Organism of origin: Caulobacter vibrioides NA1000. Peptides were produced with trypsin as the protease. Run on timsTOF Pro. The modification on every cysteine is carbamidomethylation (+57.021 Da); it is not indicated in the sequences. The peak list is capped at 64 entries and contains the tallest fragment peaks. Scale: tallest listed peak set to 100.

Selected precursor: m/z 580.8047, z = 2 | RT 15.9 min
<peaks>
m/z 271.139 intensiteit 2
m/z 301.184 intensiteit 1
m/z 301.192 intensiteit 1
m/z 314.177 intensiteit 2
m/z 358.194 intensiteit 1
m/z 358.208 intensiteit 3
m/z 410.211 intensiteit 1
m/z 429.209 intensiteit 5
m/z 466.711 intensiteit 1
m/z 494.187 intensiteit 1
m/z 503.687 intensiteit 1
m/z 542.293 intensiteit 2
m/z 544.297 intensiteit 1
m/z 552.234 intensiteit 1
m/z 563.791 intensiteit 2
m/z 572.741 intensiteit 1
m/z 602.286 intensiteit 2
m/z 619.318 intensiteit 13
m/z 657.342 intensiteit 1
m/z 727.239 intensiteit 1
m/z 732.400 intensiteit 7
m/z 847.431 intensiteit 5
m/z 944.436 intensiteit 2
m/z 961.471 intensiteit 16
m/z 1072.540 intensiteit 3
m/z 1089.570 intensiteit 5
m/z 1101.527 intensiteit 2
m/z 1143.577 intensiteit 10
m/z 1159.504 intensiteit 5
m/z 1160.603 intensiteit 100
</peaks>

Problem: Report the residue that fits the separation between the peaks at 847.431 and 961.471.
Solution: It works out to 114.040, which fits asparagine (N) (residue mass 114.043).

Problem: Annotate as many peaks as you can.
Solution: {"1160.603": "p", "961.471": "y9", "619.318": "y6", "732.400": "y7", "847.431": "y8", "1089.570": "y10", "429.209": "b4", "1072.540": "y10-17", "358.208": "y4", "542.293": "b5", "944.436": "y9-17", "602.286": "y6-17", "301.184": "y3", "358.194": "y7-17^2"}

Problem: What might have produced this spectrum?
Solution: AKNDIFNGPGK (prob. 0.99)